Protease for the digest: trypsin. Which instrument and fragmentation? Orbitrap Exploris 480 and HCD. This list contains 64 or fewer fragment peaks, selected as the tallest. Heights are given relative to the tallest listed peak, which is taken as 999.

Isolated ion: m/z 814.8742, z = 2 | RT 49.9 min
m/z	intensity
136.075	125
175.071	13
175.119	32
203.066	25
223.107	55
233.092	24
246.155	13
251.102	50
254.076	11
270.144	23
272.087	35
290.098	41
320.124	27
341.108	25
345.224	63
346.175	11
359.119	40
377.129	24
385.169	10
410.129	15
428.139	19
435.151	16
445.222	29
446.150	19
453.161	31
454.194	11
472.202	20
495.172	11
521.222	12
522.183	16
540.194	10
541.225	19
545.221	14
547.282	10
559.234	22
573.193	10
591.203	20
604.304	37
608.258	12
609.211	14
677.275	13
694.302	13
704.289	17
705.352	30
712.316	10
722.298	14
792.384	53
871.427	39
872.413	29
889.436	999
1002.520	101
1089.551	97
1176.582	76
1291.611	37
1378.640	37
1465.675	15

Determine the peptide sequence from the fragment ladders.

Precursor neutral mass is 1627.734 Da (m/z 814.8742, charge state 2+).

y series from the C-terminal end, starting value H2O + H+ (19.018):
y1 175.119: +156.101 = R
y2 246.155: +71.036 = A
y3 345.224: +99.069 = V
y5 547.282: +202.058 = a gap, perhaps A + M, or D + S
y6 604.304: +57.022 = G
y7 705.352: +101.048 = T
y8 792.384: +87.032 = S
y9 889.436: +97.052 = P
y10 1002.520: +113.084 = L/I
y11 1089.551: +87.031 = S
y12 1176.582: +87.031 = S
y13 1291.611: +115.029 = D
y14 1378.640: +87.029 = S
y15 1465.675: +87.035 = S
Spacing between the final y ion and MH+: 163.07 = Y

b series, N-terminal end first, starting from the mass of a proton (1.007):
b2 251.102: +250.095 = a gap, perhaps S + Y
b4 453.161: +202.059 = a gap, perhaps A + M, or D + S
b5 540.194: +87.033 = S

What the steps support is YSSDSSLPSTG(202.058 Da)VAR; they leave the rest open. Any L could be I.

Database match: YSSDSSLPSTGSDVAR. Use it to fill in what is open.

SD accounts for the 202.058 gap (calc. 202.059).
The whole peptide comes to 1627.733 Da, against 1627.734 measured.

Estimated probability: 0.99
Peak assignments: 175.12 (y1), 246.16 (y2), 345.22 (y3), 547.28 (y5), 604.30 (y6), 705.35 (y7), 792.38 (y8), 889.44 (y9), 445.22 (y9++), 1002.52 (y10), 1089.55 (y11), 1176.58 (y12), 1291.61 (y13), 1378.64 (y14), 1465.68 (y15), 251.10 (b2), 453.16 (b4), 540.19 (b5), 871.43 (y9-H2O), 872.41 (y9-NH3), 233.09 (b2-H2O), 320.12 (b3-H2O), 435.15 (b4-H2O), 522.18 (b5-H2O), 609.21 (b6-H2O), 722.30 (b7-H2O), 223.11 (a2), 175.07 (internal-SS), 203.07 (internal-SD), 272.09 (internal-SSD-H2O), 290.10 (internal-SSD), 377.13 (internal-SSDS), 545.22 (internal-PSTGSD), 136.08 (imm(Y))